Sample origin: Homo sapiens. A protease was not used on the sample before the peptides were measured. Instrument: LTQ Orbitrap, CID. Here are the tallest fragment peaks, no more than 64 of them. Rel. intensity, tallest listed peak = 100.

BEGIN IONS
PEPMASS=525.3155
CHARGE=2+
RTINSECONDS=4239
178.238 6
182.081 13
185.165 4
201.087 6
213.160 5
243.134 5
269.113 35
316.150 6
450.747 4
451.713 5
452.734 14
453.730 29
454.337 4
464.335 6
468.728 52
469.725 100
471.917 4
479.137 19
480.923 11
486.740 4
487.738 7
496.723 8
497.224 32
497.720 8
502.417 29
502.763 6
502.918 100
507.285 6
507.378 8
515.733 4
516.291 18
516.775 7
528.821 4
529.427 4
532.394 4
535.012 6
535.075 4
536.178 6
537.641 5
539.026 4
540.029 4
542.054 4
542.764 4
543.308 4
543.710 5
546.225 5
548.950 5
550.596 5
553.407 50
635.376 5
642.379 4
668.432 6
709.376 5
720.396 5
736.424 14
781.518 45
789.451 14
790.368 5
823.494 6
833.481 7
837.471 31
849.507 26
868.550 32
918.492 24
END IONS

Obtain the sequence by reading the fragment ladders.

The precursor m/z of 525.3155 at charge 2+ translates to a neutral mass of 1048.616 Da.

y ladder from the C-terminus, baseline water + proton = 19.018:
y1 182.081: +163.063 = Y
y2 269.113: +87.032 = S
y4 497.224: +228.111 = possibly D + L/I, or E + V, or M + P
y6 709.376: +212.152 = possibly L/I + V
y7 837.471: +128.095 = K
Last y ion to whole peptide (MH+): 212.15 = possibly L/I + V

We read the b series from the N-terminus, starting from a proton (1.007):
b2 213.160: +212.153 = possibly L/I + V
b4 454.337: +241.177 = possibly K + L/I
b5 553.407: +99.070 = V
b6 668.432: +115.025 = D
b7 781.518: +113.086 = L/I
b8 868.550: +87.032 = S
Difference between MH+ less water and the last b ion: 163.06 = Y

Joining the ladders at b 454.337 and y 709.376: 113.08 = L/I

Reading, N- to C-terminus: [gap 212.153]KLVDLSY (unresolved stretches are given as masses). L stands for leucine or isoleucine, which have the same mass.

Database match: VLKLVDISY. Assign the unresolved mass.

Gap 212.153 -> VL (212.152)
The peptide's calculated mass is 1048.617 Da.

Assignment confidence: 99%
Peak assignments: 182.081 y1 | 185.165 a2 | 213.160 b2 | 269.113 y2 | 316.150 DIS internal | 454.337 b4 | 497.224 y4 | 553.407 b5 | 668.432 b6 | 709.376 y6 | 781.518 b7 | 837.471 y7 | 868.550 b8
Likely also present: AELTKVFEI, 2+, precursor 525.30. Ions: 201.087 b2 | 507.285 y4 | 635.376 y5 | 642.379 b6 | 736.424 y6 | 789.451 b7 | 849.507 y7 | 918.492 b8